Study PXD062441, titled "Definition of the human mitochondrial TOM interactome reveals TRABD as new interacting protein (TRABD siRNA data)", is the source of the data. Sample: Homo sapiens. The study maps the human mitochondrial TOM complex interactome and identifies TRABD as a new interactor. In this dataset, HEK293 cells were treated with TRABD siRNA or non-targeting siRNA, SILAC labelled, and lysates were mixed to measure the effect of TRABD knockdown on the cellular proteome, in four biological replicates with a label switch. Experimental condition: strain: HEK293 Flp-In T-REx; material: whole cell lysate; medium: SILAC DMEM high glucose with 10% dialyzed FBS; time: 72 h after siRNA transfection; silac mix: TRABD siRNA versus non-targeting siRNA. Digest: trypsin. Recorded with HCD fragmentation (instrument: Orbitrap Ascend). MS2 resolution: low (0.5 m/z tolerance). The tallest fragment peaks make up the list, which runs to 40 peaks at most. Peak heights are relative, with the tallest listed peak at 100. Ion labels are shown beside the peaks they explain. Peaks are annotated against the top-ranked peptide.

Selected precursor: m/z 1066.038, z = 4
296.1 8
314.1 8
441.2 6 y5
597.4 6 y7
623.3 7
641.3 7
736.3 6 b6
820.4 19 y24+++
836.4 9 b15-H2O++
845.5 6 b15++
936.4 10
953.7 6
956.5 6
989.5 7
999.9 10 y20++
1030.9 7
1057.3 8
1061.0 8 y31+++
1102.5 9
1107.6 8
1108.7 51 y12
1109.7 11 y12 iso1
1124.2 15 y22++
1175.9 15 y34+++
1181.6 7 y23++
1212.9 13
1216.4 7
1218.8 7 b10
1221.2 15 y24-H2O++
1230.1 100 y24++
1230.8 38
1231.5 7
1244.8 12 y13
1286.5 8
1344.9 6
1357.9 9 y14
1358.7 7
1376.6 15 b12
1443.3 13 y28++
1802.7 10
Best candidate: IDSYQEPFTHSAPESIPDTFEDAVNILK[Label:13C(6)15N(2)]PSTIIGVAGAGR[Label:13C(6)15N(4)], good, 90%
Bond coverage: 14 of 39 | From protein: NAD-dependent malic enzyme, mitochondrial (ME2, P23368) | Protein's organism: Homo sapiens